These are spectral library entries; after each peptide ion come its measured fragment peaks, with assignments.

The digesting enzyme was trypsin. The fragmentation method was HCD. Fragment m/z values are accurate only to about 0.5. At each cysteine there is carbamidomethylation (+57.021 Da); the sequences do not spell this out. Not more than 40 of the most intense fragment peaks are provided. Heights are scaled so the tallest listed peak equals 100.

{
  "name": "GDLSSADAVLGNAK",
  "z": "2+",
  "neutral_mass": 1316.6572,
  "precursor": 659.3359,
  "peaks": {"129.08": [56, "y1-H2O"], "147.09": [26, "y1"], "155.09": [37, "b2-H2O"], "157.11": 61, "166.13": 21, "173.10": [84, "b2"], "178.13": 65, "179.14": 87, "201.08": 39, "204.14": 27, "210.06": 100, "225.15": 84, "235.16": 42, "282.15": 30, "286.27": [38, "b3"], "365.22": 67, "383.24": 61, "389.25": [51, "y4"], "468.38": 30, "476.22": 44, "476.70": 22, "478.32": 54, "479.25": 28, "481.27": 25, "496.40": 88, "502.37": [57, "y5"], "584.30": 21, "601.51": [25, "y6"], "613.37": 30, "631.43": 28, "641.41": 33, "672.39": [26, "y7"], "699.38": [26, "b8-H2O"], "787.53": [21, "y8"], "814.49": 41, "945.64": [27, "y10"], "951.51": 28, "1032.64": [33, "y11"], "1033.64": [21, "y11 M+1"], "1048.63": 46}
}
Estimated probability: 99%